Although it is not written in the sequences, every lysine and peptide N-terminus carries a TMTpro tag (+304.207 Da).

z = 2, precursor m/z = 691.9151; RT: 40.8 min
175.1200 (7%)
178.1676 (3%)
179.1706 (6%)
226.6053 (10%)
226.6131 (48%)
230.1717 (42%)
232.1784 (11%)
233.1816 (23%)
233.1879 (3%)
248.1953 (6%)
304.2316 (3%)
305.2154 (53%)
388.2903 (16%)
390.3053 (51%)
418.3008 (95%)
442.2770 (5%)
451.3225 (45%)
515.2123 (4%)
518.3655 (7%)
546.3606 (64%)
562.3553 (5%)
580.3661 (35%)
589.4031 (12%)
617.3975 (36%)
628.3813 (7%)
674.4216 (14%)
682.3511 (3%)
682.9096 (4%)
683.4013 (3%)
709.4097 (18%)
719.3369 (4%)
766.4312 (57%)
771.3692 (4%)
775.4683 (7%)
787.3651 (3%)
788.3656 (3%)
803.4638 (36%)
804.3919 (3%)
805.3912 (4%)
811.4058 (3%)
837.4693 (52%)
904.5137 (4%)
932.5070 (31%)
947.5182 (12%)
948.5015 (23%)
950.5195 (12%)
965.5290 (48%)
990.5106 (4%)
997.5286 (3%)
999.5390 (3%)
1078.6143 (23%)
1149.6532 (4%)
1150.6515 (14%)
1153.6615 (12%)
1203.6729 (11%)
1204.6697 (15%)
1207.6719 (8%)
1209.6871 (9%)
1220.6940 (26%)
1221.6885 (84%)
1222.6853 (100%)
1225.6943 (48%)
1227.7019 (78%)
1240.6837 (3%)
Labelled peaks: 451.3225 = y1, 580.3661 = y2, 709.4097 = y3, 766.4312 = y4, 837.4693 = y5, 965.5290 = y6, 418.3008 = b1, 546.3606 = b2, 617.3975 = b3, 674.4216 = b4, 803.4638 = b5, 932.5070 = b6, 562.3553 = y2-H2O, 947.5182 = y6-H2O, 948.5015 = y6-NH3, 390.3053 = a1, 518.3655 = a2, 589.4031 = a3, 775.4683 = a5, 904.5137 = a6, 682.9096 = precursor-H2O^2, 683.4013 = precursor-NH3^2, 305.2154 = whole tag
Best hit: IQAGEEK
Probability: 99%
Close rivals: none
Formula: C48[13C]14H105N11[15N]4O19
Theoretical neutral mass: 1381.8062 Da
Precursor mass error: +6.8 ppm
Share of listed intensity explained: 51%
Bond coverage: 6 of 6
Protein: Long-chain fatty acid transport protein 4 (Slc27a4, Q91VE0)

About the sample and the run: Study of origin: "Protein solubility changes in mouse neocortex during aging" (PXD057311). The sample analysed here came from Mus musculus. Proteolysis was carried out with trypsin. The peptide ions were fragmented by HCD; the mass spectrometer was Orbitrap Exploris 480.